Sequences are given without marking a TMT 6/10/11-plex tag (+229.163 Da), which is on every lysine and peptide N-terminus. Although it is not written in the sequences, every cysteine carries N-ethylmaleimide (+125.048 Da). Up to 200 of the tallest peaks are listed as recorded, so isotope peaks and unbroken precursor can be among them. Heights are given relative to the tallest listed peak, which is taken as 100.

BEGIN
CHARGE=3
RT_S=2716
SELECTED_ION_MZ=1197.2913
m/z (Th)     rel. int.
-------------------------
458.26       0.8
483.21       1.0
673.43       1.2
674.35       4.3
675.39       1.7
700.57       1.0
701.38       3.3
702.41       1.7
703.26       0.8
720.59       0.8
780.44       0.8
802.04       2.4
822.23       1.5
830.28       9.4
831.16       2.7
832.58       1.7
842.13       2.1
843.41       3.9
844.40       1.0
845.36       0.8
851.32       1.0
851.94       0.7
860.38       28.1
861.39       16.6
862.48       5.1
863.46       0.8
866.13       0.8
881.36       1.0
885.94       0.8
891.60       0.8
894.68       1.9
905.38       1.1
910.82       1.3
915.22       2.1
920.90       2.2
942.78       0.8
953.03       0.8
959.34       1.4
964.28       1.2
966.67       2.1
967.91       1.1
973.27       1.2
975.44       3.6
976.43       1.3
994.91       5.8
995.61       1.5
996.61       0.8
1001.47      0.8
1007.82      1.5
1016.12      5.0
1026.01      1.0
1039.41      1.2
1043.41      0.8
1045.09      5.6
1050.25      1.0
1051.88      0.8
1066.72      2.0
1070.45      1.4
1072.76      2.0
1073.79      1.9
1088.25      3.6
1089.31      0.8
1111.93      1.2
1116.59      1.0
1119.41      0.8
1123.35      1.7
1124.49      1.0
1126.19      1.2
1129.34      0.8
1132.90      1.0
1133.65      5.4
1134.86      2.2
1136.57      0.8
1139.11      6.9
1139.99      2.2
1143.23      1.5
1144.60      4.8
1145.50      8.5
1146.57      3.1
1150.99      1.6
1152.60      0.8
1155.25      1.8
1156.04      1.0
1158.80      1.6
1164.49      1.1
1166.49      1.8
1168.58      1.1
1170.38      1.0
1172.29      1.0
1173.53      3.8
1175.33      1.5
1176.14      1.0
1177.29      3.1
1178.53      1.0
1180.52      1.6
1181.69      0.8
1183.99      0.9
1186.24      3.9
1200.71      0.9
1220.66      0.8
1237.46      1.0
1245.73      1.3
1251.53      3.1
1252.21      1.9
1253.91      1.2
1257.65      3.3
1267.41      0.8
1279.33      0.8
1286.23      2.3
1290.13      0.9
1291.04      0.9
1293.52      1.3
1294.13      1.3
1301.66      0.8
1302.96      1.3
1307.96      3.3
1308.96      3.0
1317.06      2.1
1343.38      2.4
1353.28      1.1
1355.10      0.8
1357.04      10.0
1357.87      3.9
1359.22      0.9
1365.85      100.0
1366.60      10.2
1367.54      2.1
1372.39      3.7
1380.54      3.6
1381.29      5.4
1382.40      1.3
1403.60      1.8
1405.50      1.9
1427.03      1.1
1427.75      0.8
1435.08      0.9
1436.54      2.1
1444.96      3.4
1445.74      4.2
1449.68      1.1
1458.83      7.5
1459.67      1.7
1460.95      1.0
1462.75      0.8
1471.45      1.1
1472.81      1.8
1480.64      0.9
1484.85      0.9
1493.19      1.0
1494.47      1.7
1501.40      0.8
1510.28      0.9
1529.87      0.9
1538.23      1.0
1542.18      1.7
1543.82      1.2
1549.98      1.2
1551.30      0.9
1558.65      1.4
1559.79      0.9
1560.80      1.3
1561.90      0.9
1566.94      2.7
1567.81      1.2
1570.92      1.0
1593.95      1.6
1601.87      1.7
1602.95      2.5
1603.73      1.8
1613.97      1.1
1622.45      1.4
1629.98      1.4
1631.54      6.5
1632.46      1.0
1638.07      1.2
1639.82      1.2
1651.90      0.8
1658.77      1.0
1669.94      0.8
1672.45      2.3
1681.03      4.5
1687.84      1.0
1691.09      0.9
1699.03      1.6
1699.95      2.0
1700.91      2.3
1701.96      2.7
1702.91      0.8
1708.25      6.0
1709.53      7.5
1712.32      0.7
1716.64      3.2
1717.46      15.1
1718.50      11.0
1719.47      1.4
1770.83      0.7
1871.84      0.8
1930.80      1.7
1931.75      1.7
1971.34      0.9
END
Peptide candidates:
1. VENEEGKCEVTEVN[Deamidated]KLDGEASINNR (90%)
Mods: deamidation on N14 | Error: +9.3 ppm | Explained intensity: 42% | Protein match: Activator of 90 kDa heat shock protein ATPase homolog 1 (Ahsa1, Q8BK64) | Protein's organism: Mus musculus | Observed mass: 3588.852 Da
Fragment matches: y6+ (674.35), y8+ (860.38), y9+ (975.44), y11+ (1445.74), y16++ (994.91), y18++ (1173.53), y23++ (1566.94), y24++ (1631.54), b4+ (701.38), b5+ (830.28), b10+ (1700.91), b15++ (1251.53), b17++ (1365.85), b19++ (1458.83), b24++ (1708.25), y8-NH3+ (843.41), b17-H2O++ or b17-NH3++ (1357.04), y6+ 13C (675.39), b4+ 13C (702.41), b5+ 13C (831.16), y8-NH3+ 13C (844.40), y8+ 13C (861.39), y9+ 13C (976.43), b10+ 13C (1701.96)

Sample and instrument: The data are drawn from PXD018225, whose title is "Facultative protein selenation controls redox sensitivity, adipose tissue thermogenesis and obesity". Sample origin: Mus musculus. Digest: trypsin. Fragmentation: CID; instrument: LTQ Orbitrap Velos. Expect fragment mass errors of up to 0.5 m/z.